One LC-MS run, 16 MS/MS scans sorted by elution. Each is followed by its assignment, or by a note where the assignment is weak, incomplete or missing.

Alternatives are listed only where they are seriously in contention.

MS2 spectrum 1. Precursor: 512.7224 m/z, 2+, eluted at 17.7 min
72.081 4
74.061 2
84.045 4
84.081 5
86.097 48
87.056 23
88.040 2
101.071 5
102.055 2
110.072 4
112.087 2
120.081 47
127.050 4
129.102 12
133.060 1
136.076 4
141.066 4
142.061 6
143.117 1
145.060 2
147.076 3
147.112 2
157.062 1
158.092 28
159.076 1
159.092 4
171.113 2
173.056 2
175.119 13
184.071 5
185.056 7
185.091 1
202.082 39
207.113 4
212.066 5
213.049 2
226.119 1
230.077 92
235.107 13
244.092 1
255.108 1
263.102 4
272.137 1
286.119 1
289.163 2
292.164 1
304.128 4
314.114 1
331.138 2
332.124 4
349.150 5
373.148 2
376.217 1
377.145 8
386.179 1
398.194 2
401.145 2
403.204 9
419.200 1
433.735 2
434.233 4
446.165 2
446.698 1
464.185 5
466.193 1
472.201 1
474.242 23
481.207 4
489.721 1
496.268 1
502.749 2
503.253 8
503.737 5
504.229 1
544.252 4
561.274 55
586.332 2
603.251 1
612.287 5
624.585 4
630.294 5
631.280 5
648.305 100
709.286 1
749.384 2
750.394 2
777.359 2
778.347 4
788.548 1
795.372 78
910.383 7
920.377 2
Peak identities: a1 = 87.056 | imm. D = 88.040 | imm. R-NH3 = 112.087 | imm. F = 120.081 | internal SA-H2O = 141.066 | y1-NH3 = 158.092 | internal SA = 159.076 | y1 = 175.119 | a2 = 202.082 | internal FS-CO = 207.113 | b2-H2O = 212.066 | b2 = 230.077 | internal FS = 235.107 | internal DF = 263.102 | y2-NH3 = 272.137 | y2 = 289.163 | a3 = 349.150 | b3 = 377.145 | y3-NH3 = 386.179 | y7++ = 398.194 | y3 = 403.204 | b4-H2O = 446.165 | y8-H2O++ = 446.698 | y4 = 474.242 | y5-NH3 = 544.252 | y5 = 561.274 | y6-H2O = 630.294 | y6-NH3 = 631.280 | y6 = 648.305 | y7-H2O = 777.359 | y7-NH3 = 778.347 | y7 = 795.372
Suggested sequence: [+57.0215]-GDFSSANNR
Reliability: 0.50
Other possibilities: GD[+57.0215]FSSANNR - 0.20

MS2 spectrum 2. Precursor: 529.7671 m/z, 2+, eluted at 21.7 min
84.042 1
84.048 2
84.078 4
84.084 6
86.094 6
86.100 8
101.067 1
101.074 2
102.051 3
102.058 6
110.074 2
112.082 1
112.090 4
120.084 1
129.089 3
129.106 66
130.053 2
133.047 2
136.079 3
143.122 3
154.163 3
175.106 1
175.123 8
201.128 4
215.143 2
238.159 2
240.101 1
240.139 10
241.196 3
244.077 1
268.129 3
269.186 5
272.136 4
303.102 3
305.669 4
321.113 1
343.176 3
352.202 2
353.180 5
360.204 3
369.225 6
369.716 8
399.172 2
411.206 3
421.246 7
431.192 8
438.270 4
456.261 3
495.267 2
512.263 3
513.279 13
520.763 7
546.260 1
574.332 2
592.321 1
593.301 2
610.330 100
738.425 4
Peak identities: y6++ = 305.669 | y3-NH3 = 352.202 | y3 = 369.225 | y7++ = 369.716 | b3-H2O = 431.192 | y4 = 456.261 | y5-H2O = 495.267 | y5 = 513.279 | precursor-H2O++ = 520.763 | b4 = 546.260 | y6-H2O = 592.321 | y6-NH3 = 593.301 | y6 = 610.330 | y7 = 738.425
Suggested sequence: [+27.9949]-YEKPGSPPR
Reliability: 0.90
Bonds covered: 5 of 8

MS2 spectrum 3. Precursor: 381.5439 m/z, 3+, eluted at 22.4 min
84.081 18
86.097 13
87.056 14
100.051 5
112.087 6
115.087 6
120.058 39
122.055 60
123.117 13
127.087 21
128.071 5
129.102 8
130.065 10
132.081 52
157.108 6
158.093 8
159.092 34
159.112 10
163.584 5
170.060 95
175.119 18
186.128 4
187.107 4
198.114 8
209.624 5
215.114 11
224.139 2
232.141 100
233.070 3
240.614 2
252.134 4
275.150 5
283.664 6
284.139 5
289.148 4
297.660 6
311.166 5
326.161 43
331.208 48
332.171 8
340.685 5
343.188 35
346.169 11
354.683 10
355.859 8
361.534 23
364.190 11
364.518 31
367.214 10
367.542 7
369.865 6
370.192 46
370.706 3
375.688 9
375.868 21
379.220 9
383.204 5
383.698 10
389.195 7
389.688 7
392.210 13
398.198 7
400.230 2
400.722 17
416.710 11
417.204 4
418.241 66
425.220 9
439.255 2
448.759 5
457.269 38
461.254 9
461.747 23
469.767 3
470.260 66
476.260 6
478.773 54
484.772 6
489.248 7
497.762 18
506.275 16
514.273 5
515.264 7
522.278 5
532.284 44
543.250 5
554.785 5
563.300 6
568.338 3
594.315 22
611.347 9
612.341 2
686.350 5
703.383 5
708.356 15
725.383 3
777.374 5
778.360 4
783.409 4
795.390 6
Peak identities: imm. N = 87.056 | imm. R-NH3 = 112.087 | y1-H2O = 157.108 | y1-NH3 = 158.093 | imm. W = 159.092 | internal SV-CO = 159.112 | b2-NH3++ = 163.584 | y1 = 175.119 | internal SV = 187.107 | y4++ = 209.624 | y2-NH3 = 215.114 | y2 = 232.141 | b4-NH3++ = 297.660 | b2-NH3 = 326.161 | y3 = 331.208 | b2 = 343.188 | b5-NH3++ = 354.683 | precursor-NH3+++ = 375.868 | internal PK[+43.0058]N = 383.204 | y7-NH3++ = 392.210 | b6-NH3++ = 398.198 | y4-H2O = 400.230 | y7++ = 400.722 | y4 = 418.241 | y8-H2O++ = 469.767 | y8-NH3++ = 470.260 | y8++ = 478.773 | y5-H2O = 514.273 | y5 = 532.284 | b4-NH3 = 594.315 | b4 = 611.347 | y6 = 703.383 | b5-NH3 = 708.356 | b5 = 725.383 | y7-NH3 = 783.409 | b6-NH3 = 795.390
Suggested sequence: WRPK[+43.0058]NSVGR
Reliability: 0.90
Bonds covered: 8 of 8

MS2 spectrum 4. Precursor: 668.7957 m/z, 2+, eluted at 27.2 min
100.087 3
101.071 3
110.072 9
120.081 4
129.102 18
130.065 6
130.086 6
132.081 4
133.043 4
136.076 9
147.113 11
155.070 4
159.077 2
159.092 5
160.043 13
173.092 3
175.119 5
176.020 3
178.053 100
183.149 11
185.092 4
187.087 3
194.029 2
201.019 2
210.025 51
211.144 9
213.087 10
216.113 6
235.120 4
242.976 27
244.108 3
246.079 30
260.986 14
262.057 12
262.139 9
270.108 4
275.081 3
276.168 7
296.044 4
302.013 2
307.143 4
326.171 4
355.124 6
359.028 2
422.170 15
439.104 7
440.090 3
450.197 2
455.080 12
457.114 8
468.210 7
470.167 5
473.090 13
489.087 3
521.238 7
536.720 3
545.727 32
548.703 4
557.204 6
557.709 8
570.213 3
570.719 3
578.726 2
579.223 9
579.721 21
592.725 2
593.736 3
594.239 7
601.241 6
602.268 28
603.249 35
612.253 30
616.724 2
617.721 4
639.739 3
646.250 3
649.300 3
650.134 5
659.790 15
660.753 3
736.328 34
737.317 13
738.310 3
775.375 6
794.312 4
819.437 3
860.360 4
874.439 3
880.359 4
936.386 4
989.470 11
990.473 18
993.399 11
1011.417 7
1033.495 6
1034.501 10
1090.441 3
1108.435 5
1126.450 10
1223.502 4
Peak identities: imm. Q = 101.071 | y1-H2O = 129.102 | y1-NH3 = 130.086 | imm. C(cam) = 133.043 | y1 = 147.113 | imm. W = 159.092 | a2 = 183.149 | b2 = 211.144 | y2 = 262.139 | internal PDG = 270.108 | b3 = 326.171 | y3 = 422.170 | y4 = 521.238 | y10-H2O++ = 603.249 | y10++ = 612.253 | y5 = 649.300 | precursor-H2O++ = 659.790 | y6 = 736.328 | y7-H2O = 936.386 | y8-H2O = 993.399 | y8 = 1011.417 | y9-H2O = 1108.435 | y9 = 1126.450 | y10 = 1223.502
Suggested sequence: LPDGW[+31.9898]SQVC[+57.0215]DK
Reliability: 0.90
Bonds covered: 9 of 10

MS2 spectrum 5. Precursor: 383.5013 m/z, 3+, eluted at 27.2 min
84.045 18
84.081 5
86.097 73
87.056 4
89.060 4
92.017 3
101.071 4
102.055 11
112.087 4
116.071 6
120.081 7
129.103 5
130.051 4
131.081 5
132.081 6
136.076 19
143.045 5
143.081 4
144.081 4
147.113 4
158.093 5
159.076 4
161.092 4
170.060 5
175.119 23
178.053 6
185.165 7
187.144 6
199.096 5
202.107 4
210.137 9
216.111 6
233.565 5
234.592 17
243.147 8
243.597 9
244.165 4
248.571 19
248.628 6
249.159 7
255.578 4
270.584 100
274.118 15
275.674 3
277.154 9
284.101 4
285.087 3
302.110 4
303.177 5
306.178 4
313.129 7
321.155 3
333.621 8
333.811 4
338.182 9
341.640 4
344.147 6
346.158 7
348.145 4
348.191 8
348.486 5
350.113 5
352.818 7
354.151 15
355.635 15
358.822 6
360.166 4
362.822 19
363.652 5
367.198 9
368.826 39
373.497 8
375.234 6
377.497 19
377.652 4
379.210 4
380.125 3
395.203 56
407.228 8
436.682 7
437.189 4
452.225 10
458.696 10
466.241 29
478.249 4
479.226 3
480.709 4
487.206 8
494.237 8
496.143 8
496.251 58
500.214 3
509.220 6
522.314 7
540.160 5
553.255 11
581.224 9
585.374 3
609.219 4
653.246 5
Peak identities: imm. L/I = 86.097 | imm. R-NH3 = 112.087 | imm. Y = 136.076 | y1-NH3 = 158.093 | a2 = 161.092 | y1 = 175.119 | y4++ = 248.628 | y2-NH3 = 321.155 | y2 = 338.182 | precursor-H2O+++ = 377.497 | y3 = 395.203 | y4-NH3 = 479.226 | y8++ = 480.709 | y4 = 496.251 | b5 = 540.160 | b6 = 653.246
Suggested sequence: STTPDITGYR and a calcium ion in place of two protons (+37.947 Da), position not fixed by the fragments
Reliability: 0.90

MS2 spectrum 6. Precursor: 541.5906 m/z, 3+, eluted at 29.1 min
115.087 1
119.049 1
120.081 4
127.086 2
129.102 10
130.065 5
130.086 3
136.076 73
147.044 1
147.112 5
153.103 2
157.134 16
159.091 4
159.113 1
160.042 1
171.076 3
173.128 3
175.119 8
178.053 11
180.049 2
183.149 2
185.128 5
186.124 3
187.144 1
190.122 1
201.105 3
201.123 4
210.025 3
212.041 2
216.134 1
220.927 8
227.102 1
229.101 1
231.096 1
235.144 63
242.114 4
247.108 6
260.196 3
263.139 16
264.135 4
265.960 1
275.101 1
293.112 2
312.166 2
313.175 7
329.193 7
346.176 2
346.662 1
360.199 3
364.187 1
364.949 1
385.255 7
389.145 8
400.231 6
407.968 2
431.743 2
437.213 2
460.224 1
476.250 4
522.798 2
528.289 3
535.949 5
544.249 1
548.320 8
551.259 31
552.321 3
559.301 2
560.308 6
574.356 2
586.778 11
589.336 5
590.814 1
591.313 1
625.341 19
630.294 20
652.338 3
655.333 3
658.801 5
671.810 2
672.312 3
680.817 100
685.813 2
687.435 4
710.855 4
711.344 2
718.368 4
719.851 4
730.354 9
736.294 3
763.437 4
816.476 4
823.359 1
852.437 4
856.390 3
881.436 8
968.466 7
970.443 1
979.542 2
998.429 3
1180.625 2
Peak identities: imm. Y = 136.076 | internal VT-CO = 173.128 | y1 = 175.119 | internal PM-CO = 201.105 | internal VT = 201.123 | internal PM = 229.101 | a2 = 235.144 | b2 = 263.139 | y3-NH3 = 312.166 | y6++ = 313.175 | y3 = 329.193 | b3-H2O = 346.176 | b3 = 364.187 | y4 = 400.231 | y8++ = 437.213 | y5 = 528.289 | y10++ = 551.259 | y11++ = 586.778 | y6 = 625.341 | y12++ = 630.294 | y13-H2O++ = 671.810 | y13-H2O++ 13C = 672.312 | y13++ = 680.817 | y14++ = 730.354 | y8-NH3 = 856.390 | b9 = 998.429
Suggested sequence: YVTSAPMPEPQAPGR + a sodium ion in place of a proton (+21.982 Da) (site open)
Reliability: 0.90

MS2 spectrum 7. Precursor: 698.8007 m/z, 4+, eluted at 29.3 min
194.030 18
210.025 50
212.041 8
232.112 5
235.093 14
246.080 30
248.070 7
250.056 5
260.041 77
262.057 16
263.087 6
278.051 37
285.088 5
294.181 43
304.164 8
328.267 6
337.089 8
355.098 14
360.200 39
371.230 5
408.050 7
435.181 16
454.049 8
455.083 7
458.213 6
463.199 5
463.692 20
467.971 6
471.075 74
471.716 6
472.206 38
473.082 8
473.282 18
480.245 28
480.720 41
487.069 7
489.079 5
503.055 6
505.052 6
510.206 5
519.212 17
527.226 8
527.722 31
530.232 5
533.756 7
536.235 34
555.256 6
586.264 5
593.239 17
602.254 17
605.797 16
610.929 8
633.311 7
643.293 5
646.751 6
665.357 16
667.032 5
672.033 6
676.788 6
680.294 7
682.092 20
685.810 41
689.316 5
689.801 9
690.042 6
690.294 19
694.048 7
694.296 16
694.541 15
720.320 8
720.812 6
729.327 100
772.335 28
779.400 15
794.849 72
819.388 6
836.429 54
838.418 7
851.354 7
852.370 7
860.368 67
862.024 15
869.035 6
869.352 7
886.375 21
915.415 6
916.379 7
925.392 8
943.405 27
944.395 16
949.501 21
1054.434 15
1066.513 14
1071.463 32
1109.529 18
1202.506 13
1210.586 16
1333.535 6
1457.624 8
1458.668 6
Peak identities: y4-NH3++ = 232.112 | internal MM-CO = 235.093 | internal SC[+57.0215] = 248.070 | internal MM = 263.087 | y2 = 294.181 | b7-NH3++ = 435.181 | b3 = 458.213 | b8-H2O++ = 463.199 | b8-NH3++ = 463.692 | b8++ = 472.206 | y4 = 480.245 | b9-H2O++ = 527.226 | b9-NH3++ = 527.722 | y14+++ = 530.232 | b9++ = 536.235 | b4 = 586.264 | b10-NH3++ = 593.239 | y11++ = 605.797 | b5 = 643.293 | y6 = 665.357 | y12++ = 685.810 | precursor-NH3++++ = 694.048 | precursor-NH3++++ 13C = 694.296 | precursor-NH3++++ 13C2 = 694.541 | y13-H2O++ = 720.320 | y13-NH3++ = 720.812 | y13++ = 729.327 | b6 = 772.335 | y7 = 779.400 | y14++ = 794.849 | y8-NH3 = 819.388 | y8 = 836.429 | y15-H2O++ = 851.354 | y15++ = 860.368 | b7-NH3 = 869.352 | b7 = 886.375 | b8-H2O = 925.392 | b8 = 943.405 | y17-NH3++ = 944.395 | y9 = 949.501 | b9-NH3 = 1054.434 | b9 = 1071.463 | y10 = 1109.529 | b10 = 1202.506 | y11 = 1210.586 | b11 = 1333.535 | y13 = 1457.624
Suggested sequence: WDRQGENGQMMSC[+57.0215]TC[+57.0215]LGNGKGEFK via the M+2 peak
Reliability: 0.99
Bonds covered: 18 of 23

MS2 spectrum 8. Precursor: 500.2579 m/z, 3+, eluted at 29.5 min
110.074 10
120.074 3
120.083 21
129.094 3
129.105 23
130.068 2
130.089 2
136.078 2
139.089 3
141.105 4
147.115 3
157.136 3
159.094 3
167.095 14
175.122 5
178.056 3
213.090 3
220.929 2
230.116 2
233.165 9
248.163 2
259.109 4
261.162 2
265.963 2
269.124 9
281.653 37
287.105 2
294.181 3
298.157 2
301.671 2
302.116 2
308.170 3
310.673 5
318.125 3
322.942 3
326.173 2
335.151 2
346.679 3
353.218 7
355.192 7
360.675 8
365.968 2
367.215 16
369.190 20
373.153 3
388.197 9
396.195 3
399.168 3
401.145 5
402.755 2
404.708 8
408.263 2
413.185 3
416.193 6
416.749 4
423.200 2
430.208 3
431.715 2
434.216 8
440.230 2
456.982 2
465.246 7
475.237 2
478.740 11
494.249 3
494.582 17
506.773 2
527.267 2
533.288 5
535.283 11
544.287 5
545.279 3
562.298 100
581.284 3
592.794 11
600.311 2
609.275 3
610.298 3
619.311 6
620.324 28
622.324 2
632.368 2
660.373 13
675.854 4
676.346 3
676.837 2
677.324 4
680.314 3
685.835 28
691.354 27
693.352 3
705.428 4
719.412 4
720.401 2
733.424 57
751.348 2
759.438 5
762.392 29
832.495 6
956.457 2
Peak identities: imm. H = 110.074 | imm. W = 159.094 | y1 = 175.122 | internal AAS = 230.116 | b2-NH3 = 298.157 | y2-NH3 = 318.125 | y2 = 335.151 | b5-NH3++ = 360.675 | b5++ = 369.190 | b6-NH3++ = 396.195 | b6++ = 404.708 | b3-NH3 = 413.185 | internal DLH[+57.0215] = 423.200 | b3 = 430.208 | b7-NH3++ = 431.715 | y3 = 434.216 | b7++ = 440.230 | b8-NH3++ = 475.237 | y8++ = 478.740 | precursor-H2O+++ = 494.249 | precursor-NH3+++ = 494.582 | y4 = 533.288 | y9++ = 535.283 | y10++ = 592.794 | internal WDLH[+57.0215] = 609.275 | y5 = 620.324 | y11-H2O++ = 676.837 | y11-NH3++ = 677.324 | y11++ = 685.835 | y6 = 691.354 | y7 = 762.392
Suggested sequence: KWDLH[+57.0215]AASVVC[+57.0215]R
Reliability: 0.75

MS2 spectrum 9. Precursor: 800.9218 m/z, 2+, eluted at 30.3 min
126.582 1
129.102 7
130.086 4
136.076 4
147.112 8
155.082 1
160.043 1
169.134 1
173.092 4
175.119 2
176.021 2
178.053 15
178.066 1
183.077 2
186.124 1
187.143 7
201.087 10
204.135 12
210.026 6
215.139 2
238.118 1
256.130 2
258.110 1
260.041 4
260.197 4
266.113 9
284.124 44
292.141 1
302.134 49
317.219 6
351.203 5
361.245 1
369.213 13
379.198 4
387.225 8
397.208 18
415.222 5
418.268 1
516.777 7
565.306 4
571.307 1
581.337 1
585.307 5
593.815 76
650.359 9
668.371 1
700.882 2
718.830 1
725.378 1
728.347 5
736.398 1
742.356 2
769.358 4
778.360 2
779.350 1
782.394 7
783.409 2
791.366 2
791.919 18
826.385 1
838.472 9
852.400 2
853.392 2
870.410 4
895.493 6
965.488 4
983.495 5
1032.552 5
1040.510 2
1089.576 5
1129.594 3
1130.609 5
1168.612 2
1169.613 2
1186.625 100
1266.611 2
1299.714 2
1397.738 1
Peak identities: none made
Suggested sequence: unassigned

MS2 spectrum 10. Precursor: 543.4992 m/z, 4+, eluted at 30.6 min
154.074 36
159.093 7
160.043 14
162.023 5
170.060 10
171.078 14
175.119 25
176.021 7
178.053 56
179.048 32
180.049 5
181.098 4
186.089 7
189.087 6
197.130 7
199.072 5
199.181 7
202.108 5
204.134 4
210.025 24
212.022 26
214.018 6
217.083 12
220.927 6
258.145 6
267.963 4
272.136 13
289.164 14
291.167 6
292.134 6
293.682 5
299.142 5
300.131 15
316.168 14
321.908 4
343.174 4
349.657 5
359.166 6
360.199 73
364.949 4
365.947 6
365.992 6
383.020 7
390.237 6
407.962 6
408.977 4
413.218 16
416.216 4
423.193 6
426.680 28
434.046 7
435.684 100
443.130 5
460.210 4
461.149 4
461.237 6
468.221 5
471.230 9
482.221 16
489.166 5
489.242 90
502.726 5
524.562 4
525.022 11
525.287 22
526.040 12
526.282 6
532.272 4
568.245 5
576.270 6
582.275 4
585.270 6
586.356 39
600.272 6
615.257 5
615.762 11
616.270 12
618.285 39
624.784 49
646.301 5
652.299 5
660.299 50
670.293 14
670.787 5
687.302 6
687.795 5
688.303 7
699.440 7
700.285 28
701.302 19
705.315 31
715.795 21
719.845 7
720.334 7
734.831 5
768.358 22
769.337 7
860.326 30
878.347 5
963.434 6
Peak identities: imm. W = 159.093 | y1 = 175.119 | y2-NH3 = 272.136 | y2 = 289.164 | b2 = 316.168 | y3-NH3 = 343.174 | y3 = 360.199 | y4-H2O = 471.230 | b7++ = 482.221 | y4 = 489.242 | y5-H2O = 600.272 | b10-NH3++ = 616.270 | y5 = 618.285 | b10++ = 624.784 | b11++ = 660.299 | y6-H2O = 687.302 | y6 = 705.315 | b13-H2O++ = 768.358 | b7 = 963.434
Suggested sequence: IW[+15.9949]VHNC[+57.0215]HIGDAFSEEANR
Reliability: 0.70

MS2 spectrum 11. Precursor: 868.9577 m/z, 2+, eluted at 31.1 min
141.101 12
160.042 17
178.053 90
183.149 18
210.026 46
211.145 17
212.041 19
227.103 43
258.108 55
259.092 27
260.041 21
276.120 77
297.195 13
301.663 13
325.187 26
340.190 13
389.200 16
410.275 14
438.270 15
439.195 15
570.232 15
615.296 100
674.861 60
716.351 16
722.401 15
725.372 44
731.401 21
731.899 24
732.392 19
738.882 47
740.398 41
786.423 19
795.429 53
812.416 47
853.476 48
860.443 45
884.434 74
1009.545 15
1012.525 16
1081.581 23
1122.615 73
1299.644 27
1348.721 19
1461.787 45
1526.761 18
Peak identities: a2 = 183.149 | b2 = 211.145 | internal PE = 227.103 | y2-H2O = 258.108 | y2-NH3 = 259.092 | y2 = 276.120 | a4 = 297.195 | b4 = 325.187 | y3 = 389.200 | a5 = 410.275 | b5 = 438.270 | y5 = 615.296 | b14++ = 674.861 | y6 = 716.351 | b15-H2O++ = 722.401 | b8 = 725.372 | b15++ = 731.401 | b15++ 13C = 731.899 | b16-H2O++ = 786.423 | b16++ = 795.429 | y16++ = 812.416 | b9 = 853.476 | precursor-NH3++ = 860.443 | y8 = 884.434 | y9 = 1012.525 | b12 = 1122.615 | y12 = 1299.644 | b14 = 1348.721 | b15 = 1461.787 | y15 = 1526.761
Suggested sequence: IPGGLSEAKPATPEIQE
Reliability: 0.99
Bonds covered: 11 of 16

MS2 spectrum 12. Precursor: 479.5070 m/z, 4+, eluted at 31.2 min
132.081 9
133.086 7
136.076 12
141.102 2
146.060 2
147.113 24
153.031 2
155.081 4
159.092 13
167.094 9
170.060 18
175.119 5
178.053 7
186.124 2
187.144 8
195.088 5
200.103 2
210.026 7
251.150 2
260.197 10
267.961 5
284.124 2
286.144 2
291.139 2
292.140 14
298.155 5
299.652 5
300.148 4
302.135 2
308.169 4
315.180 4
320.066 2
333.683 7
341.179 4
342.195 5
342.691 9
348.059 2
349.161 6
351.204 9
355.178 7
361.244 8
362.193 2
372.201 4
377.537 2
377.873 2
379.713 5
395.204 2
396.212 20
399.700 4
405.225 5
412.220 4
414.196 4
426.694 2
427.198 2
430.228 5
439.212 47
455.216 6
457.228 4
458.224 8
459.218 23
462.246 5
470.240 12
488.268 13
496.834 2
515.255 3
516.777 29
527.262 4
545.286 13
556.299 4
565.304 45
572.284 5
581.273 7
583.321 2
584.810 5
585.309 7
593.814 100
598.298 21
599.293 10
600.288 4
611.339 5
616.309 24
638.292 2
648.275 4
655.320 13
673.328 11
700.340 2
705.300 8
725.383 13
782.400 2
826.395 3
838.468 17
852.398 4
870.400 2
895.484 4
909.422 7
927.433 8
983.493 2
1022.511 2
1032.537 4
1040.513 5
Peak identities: imm. Y = 136.076 | y1 = 147.113 | internal PG = 155.081 | imm. W = 159.092 | y2 = 260.197 | internal EAT-H2O = 284.124 | b2-NH3 = 298.155 | b5-H2O++ = 299.652 | b5-NH3++ = 300.148 | internal EAT = 302.135 | internal H[+57.0215]L = 308.169 | b2 = 315.180 | internal PGH[+57.0215] = 349.161 | y3 = 361.244 | y10+++ = 396.212 | b3-NH3 = 427.198 | internal KEAT = 430.228 | internal IPGH[+57.0215] = 462.246 | b4 = 515.255 | y8++ = 516.777 | y9++ = 545.286 | y10-H2O++ = 584.810 | y10-H2O++ 13C = 585.309 | y10++ = 593.814 | b5-H2O = 598.298 | y5 = 611.339 | b5 = 616.309 | y6 = 725.383 | y7 = 838.468 | y8 = 1032.537
Suggested sequence: WKEATIPGH[+57.0215]LNSYTIK
Reliability: 0.55
Other possibilities: [+57.0215]-WKEATIPGHLNSYTIK - 0.05

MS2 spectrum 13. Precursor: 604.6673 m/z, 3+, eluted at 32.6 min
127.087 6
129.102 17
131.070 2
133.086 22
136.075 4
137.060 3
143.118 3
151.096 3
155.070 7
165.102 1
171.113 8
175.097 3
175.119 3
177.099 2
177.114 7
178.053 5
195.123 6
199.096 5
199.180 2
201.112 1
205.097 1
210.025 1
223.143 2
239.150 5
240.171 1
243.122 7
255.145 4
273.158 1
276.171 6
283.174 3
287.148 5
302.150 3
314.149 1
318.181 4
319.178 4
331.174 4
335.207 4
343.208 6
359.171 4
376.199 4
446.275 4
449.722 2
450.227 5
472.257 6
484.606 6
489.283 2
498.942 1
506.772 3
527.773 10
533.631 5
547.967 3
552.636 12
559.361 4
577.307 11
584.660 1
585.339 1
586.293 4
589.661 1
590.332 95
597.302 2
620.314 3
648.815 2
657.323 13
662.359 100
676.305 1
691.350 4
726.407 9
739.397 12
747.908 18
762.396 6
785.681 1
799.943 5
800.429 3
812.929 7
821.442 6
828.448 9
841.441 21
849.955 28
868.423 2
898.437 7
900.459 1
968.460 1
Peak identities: a2 = 143.118 | b2 = 171.113 | y1 = 175.119 | internal GF = 205.097 | y2-NH3 = 255.145 | b3 = 318.181 | internal FK[+43.0058] = 319.178 | y3 = 343.208 | internal GFK[+43.0058] = 376.199 | y9++ = 449.722 | b4 = 489.283 | y14+++ = 498.942 | y10++ = 527.773 | y15+++ = 547.967 | y11++ = 577.307 | b5-NH3 = 585.339 | y6 = 586.293 | y12-NH3++ = 597.302 | y13++ = 662.359 | y14-NH3++ = 739.397 | y14++ = 747.908 | b15-NH3++ = 762.396 | y15-NH3++ = 812.929 | y15++ = 821.442 | y16-NH3++ = 841.441 | y16++ = 849.955 | y9 = 898.437
Suggested sequence: IGFK[+43.0058]LGVRPSQGGEAPR
Reliability: 0.90
Bonds covered: 10 of 16

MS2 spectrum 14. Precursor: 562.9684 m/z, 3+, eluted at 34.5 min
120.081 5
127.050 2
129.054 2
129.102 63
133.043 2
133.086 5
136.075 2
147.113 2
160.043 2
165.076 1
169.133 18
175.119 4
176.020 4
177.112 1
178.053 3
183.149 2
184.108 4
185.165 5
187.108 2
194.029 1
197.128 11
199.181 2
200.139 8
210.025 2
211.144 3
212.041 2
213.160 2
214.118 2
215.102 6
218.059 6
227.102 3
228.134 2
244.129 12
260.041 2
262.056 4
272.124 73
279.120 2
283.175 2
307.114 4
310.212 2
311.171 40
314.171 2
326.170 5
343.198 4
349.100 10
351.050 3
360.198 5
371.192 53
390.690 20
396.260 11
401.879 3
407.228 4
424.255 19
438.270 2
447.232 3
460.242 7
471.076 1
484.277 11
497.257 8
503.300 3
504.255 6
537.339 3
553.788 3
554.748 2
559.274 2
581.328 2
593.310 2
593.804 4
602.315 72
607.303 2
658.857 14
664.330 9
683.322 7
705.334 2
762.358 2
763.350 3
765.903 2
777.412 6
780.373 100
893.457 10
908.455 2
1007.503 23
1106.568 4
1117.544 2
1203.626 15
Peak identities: a1 = 129.102 | internal PV-CO = 169.133 | y1 = 175.119 | internal IP-CO = 183.149 | internal VI-CO = 185.165 | internal DV-CO = 187.108 | internal PV = 197.128 | internal NL-CO = 200.139 | internal IP = 211.144 | internal VI = 213.160 | internal VN = 214.118 | internal DV = 215.102 | internal NL = 228.134 | a2 = 244.129 | b2 = 272.124 | internal VIP = 310.212 | internal PVN = 311.171 | a3 = 343.198 | y3 = 360.198 | b3 = 371.192 | y7++ = 390.690 | internal IPVN = 424.255 | y8++ = 447.232 | b4 = 484.277 | y4 = 497.257 | y9++ = 504.255 | y10++ = 553.788 | b5 = 581.328 | y11-H2O++ = 593.310 | y11-NH3++ = 593.804 | y11++ = 602.315 | y12++ = 658.857 | y6 = 683.322 | y7-H2O = 762.358 | y7-NH3 = 763.350 | y14++ = 765.903 | b7-NH3 = 777.412 | y7 = 780.373 | y8 = 893.457 | y9 = 1007.503 | y10 = 1106.568 | y11 = 1203.626
Suggested sequence: [+57.0215]-VDVIPVNLPGEHGQR
Reliability: 0.80
Other possibilities: VD[+57.0215]VIPVNLPGEHGQR - 0.05

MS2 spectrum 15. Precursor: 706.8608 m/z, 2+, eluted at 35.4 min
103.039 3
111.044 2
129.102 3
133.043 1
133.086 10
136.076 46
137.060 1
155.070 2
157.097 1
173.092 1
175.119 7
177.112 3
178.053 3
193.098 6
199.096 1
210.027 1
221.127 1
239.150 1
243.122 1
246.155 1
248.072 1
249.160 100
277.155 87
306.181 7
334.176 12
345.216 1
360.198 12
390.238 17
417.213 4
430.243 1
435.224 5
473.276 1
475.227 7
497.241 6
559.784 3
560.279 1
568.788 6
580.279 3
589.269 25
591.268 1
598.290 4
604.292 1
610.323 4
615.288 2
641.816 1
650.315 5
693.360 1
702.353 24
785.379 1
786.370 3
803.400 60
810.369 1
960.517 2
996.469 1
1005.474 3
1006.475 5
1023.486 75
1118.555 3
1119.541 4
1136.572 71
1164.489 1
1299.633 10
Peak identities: none made
Suggested sequence: unidentified

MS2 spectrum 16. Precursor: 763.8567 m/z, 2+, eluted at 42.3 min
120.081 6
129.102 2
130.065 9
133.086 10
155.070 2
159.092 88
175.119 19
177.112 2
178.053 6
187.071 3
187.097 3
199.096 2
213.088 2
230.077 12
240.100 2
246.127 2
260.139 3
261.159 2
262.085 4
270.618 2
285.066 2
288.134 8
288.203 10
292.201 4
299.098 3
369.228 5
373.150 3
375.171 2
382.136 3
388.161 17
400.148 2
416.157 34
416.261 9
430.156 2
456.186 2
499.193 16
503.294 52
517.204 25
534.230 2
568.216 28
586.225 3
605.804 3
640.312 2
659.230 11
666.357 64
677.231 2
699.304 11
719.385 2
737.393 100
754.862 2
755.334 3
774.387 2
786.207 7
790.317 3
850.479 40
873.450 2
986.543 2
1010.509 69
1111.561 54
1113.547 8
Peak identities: imm. W = 159.092 | y1 = 175.119 | b2 = 230.077 | internal WT-CO = 260.139 | internal TC[+57.0215] = 262.085 | internal WT = 288.134 | y2 = 288.203 | internal TC[+57.0215]I = 375.171 | a3 = 388.161 | b3 = 416.157 | y3 = 416.261 | b4-H2O = 499.193 | y4 = 503.294 | b4 = 517.204 | y10-H2O++ = 640.312 | b5-H2O = 659.230 | y5 = 666.357 | b5 = 677.231 | y6-H2O = 719.385 | y6 = 737.393 | b6 = 790.317 | y7 = 850.479 | y8 = 1010.509 | y9 = 1111.561
Suggested sequence: [+43.0058]-GEWTC[+57.0215]IAYSQLR
Reliability: 0.85
Bonds covered: 10 of 11

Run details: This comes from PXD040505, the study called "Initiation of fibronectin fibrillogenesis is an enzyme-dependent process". Sample source (organism): Homo sapiens. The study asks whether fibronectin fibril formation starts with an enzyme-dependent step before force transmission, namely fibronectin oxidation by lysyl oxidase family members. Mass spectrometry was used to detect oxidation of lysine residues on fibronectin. For digestion, trypsin was used. Fragmented by HCD.